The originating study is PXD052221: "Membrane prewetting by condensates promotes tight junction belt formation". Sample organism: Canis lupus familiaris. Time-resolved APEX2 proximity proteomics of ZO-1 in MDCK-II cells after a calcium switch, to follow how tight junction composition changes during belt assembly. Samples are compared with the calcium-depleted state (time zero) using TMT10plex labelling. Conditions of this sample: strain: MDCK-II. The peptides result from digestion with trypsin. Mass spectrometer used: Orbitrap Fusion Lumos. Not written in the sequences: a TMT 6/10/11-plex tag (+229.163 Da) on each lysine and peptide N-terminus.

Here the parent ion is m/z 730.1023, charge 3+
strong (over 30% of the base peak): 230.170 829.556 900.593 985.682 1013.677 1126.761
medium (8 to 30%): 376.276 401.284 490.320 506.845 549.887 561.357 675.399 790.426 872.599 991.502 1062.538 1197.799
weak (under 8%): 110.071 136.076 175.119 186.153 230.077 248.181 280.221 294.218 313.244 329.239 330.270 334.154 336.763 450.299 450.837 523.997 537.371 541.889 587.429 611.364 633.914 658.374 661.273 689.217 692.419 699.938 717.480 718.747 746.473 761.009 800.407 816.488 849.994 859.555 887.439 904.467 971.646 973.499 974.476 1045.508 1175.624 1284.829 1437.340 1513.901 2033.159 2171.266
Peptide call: KLEALIASNDNANK (very high)
Calculated monoisotopic mass: 2187.2832 Da
Share of listed intensity explained: 82%
Backbone bonds with an ion: 12 of 13
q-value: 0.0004
Source protein: Dystonin (DST, A0A8C0N4J9)
Protein's organism: Canis lupus
Order taken from the database: L2-E3
Fragment assignments:
* 1013.677 = b(5)
* 900.593 = b(4)
* 829.556 = b(3)
* 230.170 = tag ion
* 1126.761 = b(6)
* 985.682 = a(5)
* 1197.799 = b(7)
* 376.276 = y(1)
* 490.320 = y(2)
* 872.599 = a(4)
* 1062.538 = y(8)
* 991.502 = y(7)
* 561.357 = y(3)
* 675.399 = y(4)
* 790.426 = y(5)
* 633.914 = b(8)-H2O++
* 1513.901 = b(10)
* 904.467 = y(6)
* 1045.508 = y(8)-NH3
* 1284.829 = b(8)
* 1175.624 = y(9)
* 587.429 = b(1)
* 230.077 = internal ND
* 974.476 = y(7)-NH3
* 294.218 = b(1)++
* 658.374 = y(4)-NH3
* 887.439 = y(6)-NH3
* 973.499 = y(7)-H2O
* 699.938 = b(9)++
* 849.994 = b(12)++